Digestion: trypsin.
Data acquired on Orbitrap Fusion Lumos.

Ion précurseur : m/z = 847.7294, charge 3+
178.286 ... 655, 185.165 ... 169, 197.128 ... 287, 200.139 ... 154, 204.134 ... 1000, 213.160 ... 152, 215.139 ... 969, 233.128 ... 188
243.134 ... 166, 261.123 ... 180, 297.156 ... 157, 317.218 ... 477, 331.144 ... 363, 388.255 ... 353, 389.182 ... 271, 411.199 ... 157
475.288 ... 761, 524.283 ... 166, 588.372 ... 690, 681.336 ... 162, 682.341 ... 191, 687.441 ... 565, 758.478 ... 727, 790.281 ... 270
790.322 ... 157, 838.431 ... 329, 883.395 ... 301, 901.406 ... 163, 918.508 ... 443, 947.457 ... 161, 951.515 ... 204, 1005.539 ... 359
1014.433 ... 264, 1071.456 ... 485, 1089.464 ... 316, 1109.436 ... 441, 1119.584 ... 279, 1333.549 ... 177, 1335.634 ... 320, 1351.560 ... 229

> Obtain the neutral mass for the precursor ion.
That works out to 2540.166 Da: (m/z − 1.00728) × 3.

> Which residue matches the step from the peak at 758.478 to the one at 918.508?
The two peaks differ by 160.030; this matches cysteine (C) with carbamidomethylation, residue mass 160.031.

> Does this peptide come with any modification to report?
Yes, it bears carbamidomethylation on C16.

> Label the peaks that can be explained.
y2 +GK 204.134; y3 +I 317.218; y4 +A 388.255; y5 +S 475.288; y6 +L 588.372; y7 +V 687.441; y8 +A 758.478; y9 +C[Carbamidomethyl] 918.508; y10 +S 1005.539; y11 +N 1119.584; b2 +EI 243.134; b8 901.406; b10 +MG 1089.464; b12 +FD 1351.560; b6-H2O 681.336; b8-H2O 883.395; b9-H2O 1014.433; b10-H2O 1071.456; b12-H2O 1333.549; a2 215.139; VL-CO internal 185.165; VL internal 213.160; C[Carbamidomethyl]AV internal 331.144

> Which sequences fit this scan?
EIGYVHSDMGFDANSC[Carbamidomethyl]AVLSAIGK (prob. 99%)

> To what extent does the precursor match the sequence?
Calculated m/z 847.7298 implies an error of -0.5 ppm.